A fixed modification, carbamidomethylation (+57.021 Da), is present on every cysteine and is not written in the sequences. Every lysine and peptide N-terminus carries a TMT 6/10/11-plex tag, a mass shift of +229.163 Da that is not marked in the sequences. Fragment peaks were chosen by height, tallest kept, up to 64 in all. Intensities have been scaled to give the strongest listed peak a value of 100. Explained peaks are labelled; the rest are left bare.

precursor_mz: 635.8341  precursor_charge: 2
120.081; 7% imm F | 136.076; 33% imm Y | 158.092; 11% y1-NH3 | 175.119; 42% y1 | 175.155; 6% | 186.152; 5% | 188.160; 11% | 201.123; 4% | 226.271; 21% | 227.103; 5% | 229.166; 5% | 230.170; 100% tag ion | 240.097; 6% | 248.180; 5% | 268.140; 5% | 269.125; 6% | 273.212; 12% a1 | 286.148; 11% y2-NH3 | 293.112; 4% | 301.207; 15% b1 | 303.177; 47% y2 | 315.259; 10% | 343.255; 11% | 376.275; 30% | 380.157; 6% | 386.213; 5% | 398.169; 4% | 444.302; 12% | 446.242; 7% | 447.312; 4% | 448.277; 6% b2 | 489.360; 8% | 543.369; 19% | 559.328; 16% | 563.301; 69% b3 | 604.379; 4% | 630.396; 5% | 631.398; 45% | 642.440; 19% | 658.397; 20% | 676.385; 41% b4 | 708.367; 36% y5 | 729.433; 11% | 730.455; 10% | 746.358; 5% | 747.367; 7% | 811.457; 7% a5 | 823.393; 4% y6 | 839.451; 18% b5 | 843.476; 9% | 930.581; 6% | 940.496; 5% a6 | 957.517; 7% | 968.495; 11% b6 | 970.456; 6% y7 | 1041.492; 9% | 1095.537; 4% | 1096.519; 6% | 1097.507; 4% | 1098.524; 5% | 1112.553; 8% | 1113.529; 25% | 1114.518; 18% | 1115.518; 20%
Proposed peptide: AFDLYEQR
How sure: 0.99
Other contenders: n/a
PTMs: only the fixed ones; Elemental formula: C55[13C]4H88N13[15N]O17; Mass error: -1.6 ppm; Matched intensity: 51%; Bonds covered: 7 of 7; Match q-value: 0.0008; Taxon: Homo sapiens

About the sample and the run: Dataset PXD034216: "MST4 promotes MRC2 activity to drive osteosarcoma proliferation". The sample is from Homo sapiens. Sample conditions: strain: SaOS-2; material: osteosarcoma cells; tmt mix: MST4 overexpression and empty vector control, three replicates each. Protein digestion was performed with trypsin. Precursors were fragmented using HCD; instrument: Orbitrap Fusion.